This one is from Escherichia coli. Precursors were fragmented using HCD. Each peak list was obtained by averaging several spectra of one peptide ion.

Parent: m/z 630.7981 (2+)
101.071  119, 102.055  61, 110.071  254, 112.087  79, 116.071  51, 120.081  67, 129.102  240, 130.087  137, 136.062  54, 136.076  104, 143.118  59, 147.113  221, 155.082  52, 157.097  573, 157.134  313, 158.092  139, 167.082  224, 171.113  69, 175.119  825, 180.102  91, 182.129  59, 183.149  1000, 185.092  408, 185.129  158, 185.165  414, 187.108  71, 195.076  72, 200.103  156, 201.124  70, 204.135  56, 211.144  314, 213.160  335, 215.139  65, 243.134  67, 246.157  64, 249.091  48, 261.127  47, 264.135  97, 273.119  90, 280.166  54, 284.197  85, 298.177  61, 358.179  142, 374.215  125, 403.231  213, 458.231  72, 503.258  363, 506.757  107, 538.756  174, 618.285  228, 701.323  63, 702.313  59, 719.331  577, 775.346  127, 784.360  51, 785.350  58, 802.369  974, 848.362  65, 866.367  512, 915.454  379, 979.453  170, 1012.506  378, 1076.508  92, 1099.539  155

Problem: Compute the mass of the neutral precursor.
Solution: The value is 1259.582 Da, the product of (m/z − 1.00728) and 2.

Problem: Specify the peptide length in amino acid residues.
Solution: Residues: 11.

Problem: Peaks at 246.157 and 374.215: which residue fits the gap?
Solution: The spacing of 128.058 matches glutamine (Q), whose residue mass is 128.059.

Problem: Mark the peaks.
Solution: 175.12: y1+, 246.16: y2+, 374.22: y3+, 503.26: y4+, 618.29: y5+, 719.33: y6+, 866.37: y7+, 979.45: y8+, 1076.51: y9+, 538.76: y9++, 185.09: b2+, 158.09: y1-NH3+, 701.32: y6-H2O+, 702.31: y6-NH3+, 802.37: y7-CH4SO+, 848.36: y7-H2O+, 915.45: y8-CH4SO+, 1012.51: y9-CH4SO+, 506.76: y9-CH4SO++, 1099.54: y10-CH4SO+, 167.08: b2-H2O+, 264.14: b3-H2O+, 157.10: a2+, 280.17: internal SPI-H2O, 298.18: internal SPI, 358.18: internal PIM[Oxidation], 101.07: imm(Q), 102.06: imm(E), 112.09: imm(R-NH3)

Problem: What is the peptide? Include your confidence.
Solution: PSPIM[Oxidation]TDEQAR
How sure: very high
Other contenders: n/a